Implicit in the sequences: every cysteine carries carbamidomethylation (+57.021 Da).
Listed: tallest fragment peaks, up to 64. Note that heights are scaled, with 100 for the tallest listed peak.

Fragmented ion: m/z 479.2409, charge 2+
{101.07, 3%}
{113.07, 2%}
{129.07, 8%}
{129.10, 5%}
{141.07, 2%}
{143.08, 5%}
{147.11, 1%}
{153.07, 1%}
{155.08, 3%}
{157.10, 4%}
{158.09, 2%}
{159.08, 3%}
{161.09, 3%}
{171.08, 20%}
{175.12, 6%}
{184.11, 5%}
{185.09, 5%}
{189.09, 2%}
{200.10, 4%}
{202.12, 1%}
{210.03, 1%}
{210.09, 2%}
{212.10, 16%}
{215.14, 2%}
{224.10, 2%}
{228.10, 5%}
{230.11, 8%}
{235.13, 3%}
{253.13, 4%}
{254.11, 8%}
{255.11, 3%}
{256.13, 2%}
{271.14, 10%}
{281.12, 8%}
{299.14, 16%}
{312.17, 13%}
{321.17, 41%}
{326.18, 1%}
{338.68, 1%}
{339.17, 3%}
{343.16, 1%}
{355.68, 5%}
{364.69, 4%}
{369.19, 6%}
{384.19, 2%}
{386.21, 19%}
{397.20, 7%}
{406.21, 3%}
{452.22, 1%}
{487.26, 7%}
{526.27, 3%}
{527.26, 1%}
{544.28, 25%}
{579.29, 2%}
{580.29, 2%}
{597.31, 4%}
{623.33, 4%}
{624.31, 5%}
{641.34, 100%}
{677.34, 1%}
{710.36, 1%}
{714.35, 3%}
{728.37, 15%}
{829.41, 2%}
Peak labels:
  175.12 y1
  386.21 y3
  487.26 y4
  544.28 y5
  641.34 y6
  321.17 y6^2
  728.37 y7
  364.69 y7^2
  829.41 y8
  129.07 b2
  230.11 b3
  158.09 y1-NH3
  369.19 y3-NH3
  526.27 y5-H2O
  527.26 y5-NH3
  623.33 y6-H2O
  624.31 y6-NH3
  312.17 y6-H2O^2
  710.36 y7-H2O
  355.68 y7-H2O^2
  406.21 y8-H2O^2
  212.10 b3-H2O
  299.14 b4-H2O
  101.07 a2
  202.12 a3
  141.07 GT-H2O internal
  155.08 PG internal
  157.10 SP-CO internal
  159.08 GT internal
  161.09 TS-CO internal
  171.08 TS-H2O internal
  185.09 SP internal
  189.09 TS internal
  256.13 PGT internal
  343.16 GTSP internal
Peptide candidates: {"AGTSPGTPNR": 0.99}
Modifications: none | Formula: C38H64N14O15 | Theoretical neutral mass: 956.4676 Da | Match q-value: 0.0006 | Organism: Homo sapiens

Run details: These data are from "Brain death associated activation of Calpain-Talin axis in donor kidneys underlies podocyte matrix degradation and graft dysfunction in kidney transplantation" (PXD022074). Material from Homo sapiens was analysed. Conditions of this sample: run type: fraction series; material: kidney cortex biopsy, pooled; fraction: gel slice 02. Digestion protease: trypsin. MS instrument: Q Exactive HF.